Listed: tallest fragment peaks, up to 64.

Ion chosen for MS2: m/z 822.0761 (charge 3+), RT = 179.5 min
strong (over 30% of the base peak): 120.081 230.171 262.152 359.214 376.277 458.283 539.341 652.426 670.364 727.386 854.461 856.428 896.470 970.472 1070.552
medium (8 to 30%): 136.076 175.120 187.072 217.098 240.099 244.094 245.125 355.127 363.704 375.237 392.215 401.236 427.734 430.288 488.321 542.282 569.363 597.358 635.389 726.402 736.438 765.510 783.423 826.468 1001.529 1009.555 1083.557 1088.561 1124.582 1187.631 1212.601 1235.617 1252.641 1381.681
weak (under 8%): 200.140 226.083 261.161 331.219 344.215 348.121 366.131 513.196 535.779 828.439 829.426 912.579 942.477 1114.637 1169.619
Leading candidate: [TMT6plex]-EVPDGENLEQDLC[Carbamidomethyl]TFLISR [very high]
Mods: a TMT 6/10/11-plex tag on the N-terminus and carbamidomethylation on C13; Calculated mass: 2463.2154 Da; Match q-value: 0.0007; Order taken from the database: P3-D4
Interpreted peaks:
120.081 immonium F
175.120 y1
187.072 int GE
226.083 int EN-H2O
230.171 cleaved tag
244.094 int EN
245.125 y2-NH3
261.161 int FL
262.152 y2
331.219 a1
359.214 b1
375.237 y3
430.288 a2
458.283 b2
488.321 y4
513.196 int PDGEN
635.389 y5
670.364 b4
727.386 b5
736.438 y6
828.439 a6
856.428 b6
896.470 y7
942.477 a7
970.472 b7
1009.555 y8
1083.557 b8
1124.582 y9
1212.601 b9
1235.617 y10-NH3
1252.641 y10
1381.681 y11

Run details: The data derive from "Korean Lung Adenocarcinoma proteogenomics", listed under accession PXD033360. This one is from Homo sapiens. Experimental condition: material: lung tissue; clinical group: never-smoker lung adenocarcinoma without EGFR or ALK alteration; extract: tryptic peptides, high-pH reversed-phase fraction, global proteome; fraction: 22. Enzyme: trypsin. Fragmentation: HCD; instrument: Q Exactive.